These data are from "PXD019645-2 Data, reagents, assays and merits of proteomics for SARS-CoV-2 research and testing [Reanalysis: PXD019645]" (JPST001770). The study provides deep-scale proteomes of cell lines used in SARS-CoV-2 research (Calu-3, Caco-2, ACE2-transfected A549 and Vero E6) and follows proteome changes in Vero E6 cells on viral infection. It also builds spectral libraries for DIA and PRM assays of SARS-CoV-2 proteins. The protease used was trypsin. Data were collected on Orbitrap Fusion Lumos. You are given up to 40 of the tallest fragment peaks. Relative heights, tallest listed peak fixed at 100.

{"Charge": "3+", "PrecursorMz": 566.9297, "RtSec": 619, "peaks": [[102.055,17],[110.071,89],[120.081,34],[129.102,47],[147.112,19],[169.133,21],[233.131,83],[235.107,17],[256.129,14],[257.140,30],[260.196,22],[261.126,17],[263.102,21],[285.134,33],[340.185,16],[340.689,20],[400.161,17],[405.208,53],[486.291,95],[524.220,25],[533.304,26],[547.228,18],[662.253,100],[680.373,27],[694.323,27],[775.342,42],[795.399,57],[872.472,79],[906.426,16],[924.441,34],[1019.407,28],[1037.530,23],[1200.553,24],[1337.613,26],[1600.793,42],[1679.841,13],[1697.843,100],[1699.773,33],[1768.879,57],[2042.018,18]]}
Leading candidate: HFDFDLEDFKGNSK - near certain
Chemical formula: C77H107N19O25
Matched intensity: 52%
Bond coverage: 10 of 13
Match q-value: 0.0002
Measured neutral mass: 1697.767 Da
Identified fragments:
  102.055 imm(E)
  110.071 imm(H)
  120.081 imm(F)
  129.102 y1-H2O
  147.112 y1
  235.107 internal FD-CO
  257.140 a2
  263.102 internal FD
  285.134 b2
  340.689 y6++
  400.161 b3
  405.208 y4
  533.304 y5
  547.228 b4
  662.253 b5
  680.373 y6
  775.342 b6
  795.399 y7
  906.426 y8-H2O
  924.441 y8
  1019.407 b8
  1037.530 y9
Likely interfering peptide: GGHSGQLGPSSVAPSFRPEDELEHLTK/5 at m/z 567.28, with b6 524.220, b8 694.323, y13 1600.793, y14 1697.843, y15 1768.879, y18 2042.018